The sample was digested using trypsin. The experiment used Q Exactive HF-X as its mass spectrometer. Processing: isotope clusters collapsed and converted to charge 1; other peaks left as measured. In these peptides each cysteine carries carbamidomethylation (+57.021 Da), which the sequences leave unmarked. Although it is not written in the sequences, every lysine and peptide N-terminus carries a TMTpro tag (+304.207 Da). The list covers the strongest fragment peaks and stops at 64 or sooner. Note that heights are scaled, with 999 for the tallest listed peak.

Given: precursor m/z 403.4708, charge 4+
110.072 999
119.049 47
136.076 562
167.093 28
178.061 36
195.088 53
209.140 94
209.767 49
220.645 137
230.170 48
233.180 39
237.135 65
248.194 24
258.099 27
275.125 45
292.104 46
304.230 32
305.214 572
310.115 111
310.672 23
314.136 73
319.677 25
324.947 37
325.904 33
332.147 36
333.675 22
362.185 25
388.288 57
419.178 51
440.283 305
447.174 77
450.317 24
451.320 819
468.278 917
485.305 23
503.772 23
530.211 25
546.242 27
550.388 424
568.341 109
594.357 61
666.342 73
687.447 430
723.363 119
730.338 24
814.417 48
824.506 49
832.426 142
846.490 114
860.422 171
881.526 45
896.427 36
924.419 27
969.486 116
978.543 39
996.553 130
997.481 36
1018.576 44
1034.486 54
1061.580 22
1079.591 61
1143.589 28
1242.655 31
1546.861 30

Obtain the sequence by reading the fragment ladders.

For precursor m/z 403.4708 and charge 4+: neutral mass 1609.854 Da.

The y ions, taken from the C-terminus, build up from water plus a proton (19.018):
y1 451.320: +432.302 = K(+304.21)
y2 550.388: +99.068 = V
y3 687.447: +137.059 = H
y4 824.506: +137.059 = H
y5 881.526: +57.020 = G
y6 996.553: +115.027 = D
y7 1143.589: +147.036 = M(+15.99)
Last y -> MH+ (whole peptide): 467.27 = Y with the terminal +304.21

Series: b; read from: N-terminus; start: a proton (1.007):
b1 468.278: +467.271 = Y with the terminal +304.21
b3 730.338: +262.060 = tentatively D + M(+15.99), order unknown
b5 924.419: +194.081 = tentatively G + H, order unknown
Difference between MH+ less water and the last b ion: 668.43 = a stretch that the mass alone does not identify

matched_peptide = YM[Oxidation]DGHHVK; calculated_mass = 1609.853 Da.

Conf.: high, 99%
Annotation:
| m/z | ion |
|---|---|
| 110.072 | H immonium |
| 136.076 | Y immonium |
| 167.093 | int. GH-CO |
| 195.088 | int. GH |
| 209.140 | int. HV-CO |
| 237.135 | int. HV |
| 275.125 | int. HH |
| 305.214 | intact tag |
| 310.115 | int. DGH |
| 332.147 | int. GHH |
| 440.283 | a1 |
| 447.174 | int. DGHH |
| 451.320 | y1 |
| 468.278 | b1 |
| 550.388 | y2 |
| 666.342 | b3-CH4SO |
| 687.447 | y3 |
| 723.363 | b4-CH4SO |
| 730.338 | b3 |
| 824.506 | y4 |
| 860.422 | b5-CH4SO |
| 881.526 | y5 |
| 896.427 | a5 |
| 924.419 | b5 |
| 978.543 | y6-H2O |
| 996.553 | y6 |
| 997.481 | b6-CH4SO |
| 1079.591 | y7-CH4SO |
| 1143.589 | y7 |